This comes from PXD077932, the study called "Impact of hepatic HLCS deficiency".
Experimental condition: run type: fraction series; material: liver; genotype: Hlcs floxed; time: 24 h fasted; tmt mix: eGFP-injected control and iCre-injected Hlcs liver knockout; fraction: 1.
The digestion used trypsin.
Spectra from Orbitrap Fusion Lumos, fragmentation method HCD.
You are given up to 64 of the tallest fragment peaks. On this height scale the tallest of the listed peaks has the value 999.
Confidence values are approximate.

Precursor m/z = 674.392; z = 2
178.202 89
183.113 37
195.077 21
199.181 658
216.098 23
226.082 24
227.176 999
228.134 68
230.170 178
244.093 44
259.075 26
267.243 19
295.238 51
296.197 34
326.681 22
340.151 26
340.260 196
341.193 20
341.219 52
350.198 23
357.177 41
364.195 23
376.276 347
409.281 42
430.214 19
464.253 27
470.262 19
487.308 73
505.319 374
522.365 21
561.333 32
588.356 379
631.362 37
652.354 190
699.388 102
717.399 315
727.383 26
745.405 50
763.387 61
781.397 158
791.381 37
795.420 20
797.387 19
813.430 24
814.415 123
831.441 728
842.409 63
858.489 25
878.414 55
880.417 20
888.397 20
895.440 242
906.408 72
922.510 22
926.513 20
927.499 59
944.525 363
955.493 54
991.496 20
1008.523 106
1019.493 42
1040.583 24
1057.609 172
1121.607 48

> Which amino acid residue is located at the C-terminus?
Lysine [K].

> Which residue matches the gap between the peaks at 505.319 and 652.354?
With a residue mass of 147.035, methionine (M) with oxidation matches the gap of 147.035.

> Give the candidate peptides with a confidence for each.
ILLLNEM(+15.99)EK(+229.16)
Assignment confidence: near certain

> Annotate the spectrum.
199.181 = a2, 216.098 = internal-NE-CO, 226.082 = internal-NE-H2O, 227.176 = b2, 228.134 = internal-LN, 230.170 = intact tag, 244.093 = internal-NE, 340.260 = b3, 341.219 = internal-LLN, 357.177 = internal-LNE, 376.276 = y1, 470.262 = internal-LLNE, 487.308 = y2-H2O, 505.319 = y2, 588.356 = y3-CH4SO, 652.354 = y3, 717.399 = y4-CH4SO, 763.387 = y4-H2O, 781.397 = y4, 831.441 = y5-CH4SO, 878.414 = y5-NH3, 895.440 = y5, 944.525 = y6-CH4SO, 991.496 = y6-NH3, 1008.523 = y6, 1057.609 = y7-CH4SO, 1121.607 = y7

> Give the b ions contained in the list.
b2 and b3.

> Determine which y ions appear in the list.
y1, y2, y3, y4, y5, y6 and y7.

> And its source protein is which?
Glycogen debranching enzyme (Agl, F8VPN4), residues 9 to 17.